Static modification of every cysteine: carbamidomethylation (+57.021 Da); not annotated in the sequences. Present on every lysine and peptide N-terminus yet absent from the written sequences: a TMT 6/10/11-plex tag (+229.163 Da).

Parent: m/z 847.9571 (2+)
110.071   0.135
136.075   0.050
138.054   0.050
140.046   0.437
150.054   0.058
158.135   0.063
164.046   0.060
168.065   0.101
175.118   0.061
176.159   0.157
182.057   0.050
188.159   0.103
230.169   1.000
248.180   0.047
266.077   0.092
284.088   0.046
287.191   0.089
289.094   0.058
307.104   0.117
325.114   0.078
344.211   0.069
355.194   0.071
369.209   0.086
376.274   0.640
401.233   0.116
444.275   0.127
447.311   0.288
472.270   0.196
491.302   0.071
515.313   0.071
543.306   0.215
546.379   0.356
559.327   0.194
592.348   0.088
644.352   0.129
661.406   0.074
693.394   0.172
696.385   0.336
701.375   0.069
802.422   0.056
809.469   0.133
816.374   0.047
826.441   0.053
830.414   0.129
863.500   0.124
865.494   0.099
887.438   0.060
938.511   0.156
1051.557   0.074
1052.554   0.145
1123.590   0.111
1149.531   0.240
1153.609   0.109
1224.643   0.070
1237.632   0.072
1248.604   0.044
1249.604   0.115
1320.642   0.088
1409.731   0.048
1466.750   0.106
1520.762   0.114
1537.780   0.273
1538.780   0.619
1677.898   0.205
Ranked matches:
  GGGAATGEGFDVAK: 0.99
Mods: only the fixed ones
Molecular formula: C68[13C]8H121N17[15N]2O24
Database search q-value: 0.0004
Taxon: Nematostella vectensis
What each peak is: 230.169 tag ion | 287.191 b1 | 344.211 b2 | 376.274 y1 | 401.233 b3 | 444.275 a4 | 447.311 y2 | 472.270 b4 | 515.313 a5 | 543.306 b5 | 546.379 y3 | 644.352 b6 | 661.406 y4 | 701.375 b7 | 802.422 a8 | 830.414 b8 | 865.494 y6 | 887.438 b9 | 1051.557 y8 | 1149.531 b11 | 1248.604 b12

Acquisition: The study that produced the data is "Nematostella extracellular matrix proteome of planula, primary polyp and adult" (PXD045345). Derived from Nematostella vectensis. Sample details: material: decellularized mesoglea (extracellular matrix). Protein digestion was performed with trypsin. Measured on Q Exactive.